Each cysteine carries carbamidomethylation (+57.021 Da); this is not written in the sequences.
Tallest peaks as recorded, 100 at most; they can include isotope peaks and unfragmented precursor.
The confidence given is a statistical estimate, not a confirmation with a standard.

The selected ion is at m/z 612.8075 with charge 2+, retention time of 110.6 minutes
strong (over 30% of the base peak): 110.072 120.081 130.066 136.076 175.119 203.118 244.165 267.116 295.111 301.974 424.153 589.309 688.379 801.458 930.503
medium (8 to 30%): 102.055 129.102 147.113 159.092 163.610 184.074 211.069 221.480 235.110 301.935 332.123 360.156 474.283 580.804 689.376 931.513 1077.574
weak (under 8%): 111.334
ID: M[+15.9949]FELVDWLR 99%
Elemental formula: C57H85N13O15S
Precursor mass error: -0.4 ppm
Share of listed intensity explained: 65%
Bonds covered: 7 of 8
Observed mass: 1223.600 Da
Residues the ladder does not order: W7-L8
Peaks accounted for: 102.055 Imm-E | 120.081 Imm-F | 159.092 Imm-W | 175.119 y1 | 267.116 a2 | 295.111 b2 | 360.156 b3-CH4SO | 424.153 b3 | 474.283 y3 | 580.804 prec-CH4SO^2 | 589.309 y4 | 688.379 y5 | 689.376 y5+i | 801.458 y6 | 930.503 y7 | 931.513 y7+i | 1077.574 y8

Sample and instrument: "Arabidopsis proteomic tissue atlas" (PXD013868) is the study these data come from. The analysed material came from Arabidopsis thaliana. Experimental condition: strain: Columbia-0; genotype: wild type. The proteins had been digested by trypsin. Instrument: Q Exactive HF (fragmentation by HCD).